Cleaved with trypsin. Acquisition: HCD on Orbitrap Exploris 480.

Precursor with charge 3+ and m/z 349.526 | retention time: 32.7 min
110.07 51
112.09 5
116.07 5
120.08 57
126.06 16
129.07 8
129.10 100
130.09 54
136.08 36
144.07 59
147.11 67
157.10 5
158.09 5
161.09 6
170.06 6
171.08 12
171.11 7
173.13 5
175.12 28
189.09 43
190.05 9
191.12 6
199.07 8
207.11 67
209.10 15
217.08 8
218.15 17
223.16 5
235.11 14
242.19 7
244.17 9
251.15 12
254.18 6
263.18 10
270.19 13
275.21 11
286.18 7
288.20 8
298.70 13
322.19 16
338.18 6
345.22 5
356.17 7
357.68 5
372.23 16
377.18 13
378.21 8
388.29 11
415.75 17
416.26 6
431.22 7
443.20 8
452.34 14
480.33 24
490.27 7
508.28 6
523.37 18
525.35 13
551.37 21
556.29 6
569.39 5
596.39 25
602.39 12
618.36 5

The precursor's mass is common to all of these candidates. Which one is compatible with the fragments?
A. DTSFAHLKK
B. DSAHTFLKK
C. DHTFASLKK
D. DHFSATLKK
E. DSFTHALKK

The answer is A. b and y ions matched to peaks: 10 for A, 3 for B, 3 for C, 3 for D and 5 for E.

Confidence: 99%
Ions assigned: y1 at 147.11 | y2 at 275.21 | y3 at 388.29 | y4 at 525.35 | y4++ at 263.18 | y5 at 596.39 | y5++ at 298.70 | y6++ at 372.23 | y7++ at 415.75 | b2 at 217.08 | y1-H2O at 129.10 | y1-NH3 at 130.09 | b2-H2O at 199.07 | a2 at 189.09 | AHL internal at 322.19 | FAH internal at 356.17 | SFAH internal at 443.20 | imm. H at 110.07 | imm. F at 120.08